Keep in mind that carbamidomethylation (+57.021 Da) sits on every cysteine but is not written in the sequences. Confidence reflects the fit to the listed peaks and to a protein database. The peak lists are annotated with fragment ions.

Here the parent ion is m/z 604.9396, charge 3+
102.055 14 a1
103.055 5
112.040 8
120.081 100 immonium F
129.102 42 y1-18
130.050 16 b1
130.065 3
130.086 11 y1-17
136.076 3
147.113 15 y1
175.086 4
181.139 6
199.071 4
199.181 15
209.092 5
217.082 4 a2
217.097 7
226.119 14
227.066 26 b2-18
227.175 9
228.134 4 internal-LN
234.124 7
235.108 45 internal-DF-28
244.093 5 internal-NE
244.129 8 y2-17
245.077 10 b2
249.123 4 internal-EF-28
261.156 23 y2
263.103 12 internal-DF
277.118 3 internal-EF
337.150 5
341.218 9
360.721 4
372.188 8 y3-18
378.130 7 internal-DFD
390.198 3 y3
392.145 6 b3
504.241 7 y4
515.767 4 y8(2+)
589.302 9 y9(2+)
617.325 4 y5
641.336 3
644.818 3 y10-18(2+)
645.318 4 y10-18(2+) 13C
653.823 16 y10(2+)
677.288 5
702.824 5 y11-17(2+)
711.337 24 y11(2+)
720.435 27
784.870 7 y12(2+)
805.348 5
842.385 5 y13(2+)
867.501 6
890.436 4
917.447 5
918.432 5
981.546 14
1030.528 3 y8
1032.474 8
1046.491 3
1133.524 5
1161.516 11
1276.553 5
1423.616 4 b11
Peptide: (+42.01)-SDFDEFERQLNENK
How sure: 0.99
Lower-ranked matches: none
Mods: acetylation on the N-terminus; Monoisotopic mass: 1811.7962 Da; Observed mass: 1811.797 Da; Order not fixed by the main ion series: E7-Q9

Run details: Sample source (organism): Homo sapiens. Conditions of this sample: material: T lymphocyte nuclei; extract: TiO2 phosphopeptide enrichment; silac mix: resting vs IL-2 stimulated 5 min. Digestion was done with trypsin. Fragmentation by HCD.